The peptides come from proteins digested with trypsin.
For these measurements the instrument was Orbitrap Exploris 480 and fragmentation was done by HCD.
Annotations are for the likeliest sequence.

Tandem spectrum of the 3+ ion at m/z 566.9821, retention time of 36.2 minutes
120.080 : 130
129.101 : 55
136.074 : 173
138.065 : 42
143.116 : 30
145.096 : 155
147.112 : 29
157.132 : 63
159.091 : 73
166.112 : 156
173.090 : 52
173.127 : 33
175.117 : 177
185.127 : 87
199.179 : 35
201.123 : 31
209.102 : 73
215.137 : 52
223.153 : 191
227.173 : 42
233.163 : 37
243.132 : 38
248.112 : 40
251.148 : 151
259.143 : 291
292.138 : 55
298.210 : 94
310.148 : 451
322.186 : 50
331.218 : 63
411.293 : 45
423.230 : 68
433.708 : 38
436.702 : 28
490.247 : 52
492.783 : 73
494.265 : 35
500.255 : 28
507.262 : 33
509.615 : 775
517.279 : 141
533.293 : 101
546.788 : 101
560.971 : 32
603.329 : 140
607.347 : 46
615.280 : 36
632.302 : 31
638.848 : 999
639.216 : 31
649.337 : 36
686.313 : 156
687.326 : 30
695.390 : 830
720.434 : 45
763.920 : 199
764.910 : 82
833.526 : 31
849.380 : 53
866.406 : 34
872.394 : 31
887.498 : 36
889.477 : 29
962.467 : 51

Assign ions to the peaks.
638.848 y11 2+
695.390 y12 2+
509.615 y13 3+
310.148 b3
259.143 y4 2+
763.920 y13 2+
223.153 internal-HI-CO
175.117 y1
136.074 Y immonium
686.313 y6-NH3
166.112 y2 2+
145.096 a2
251.148 internal-HI
517.279 y4
603.329 y10 2+
546.788 y9 2+
533.293 y14 3+
298.210 internal-IAL
185.127 internal-IA
209.102 internal-AH
423.230 b4
157.132 internal-IA-CO
331.218 y2
292.138 b3-H2O
849.380 y7-NH3
490.247 y8 2+
173.090 b2
962.467 y8-NH3
322.186 internal-AHI
607.347 b6
411.293 internal-IALL
720.434 b7
227.173 internal-LL
433.708 y7 2+
615.280 y5-NH3
199.179 internal-LL-CO
494.265 b5
866.406 y7
560.971 precursor-H2O 3+
632.302 y5
500.255 y4-NH3

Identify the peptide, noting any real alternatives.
{"TAHIALLLYADGERR": "firm, 99%"}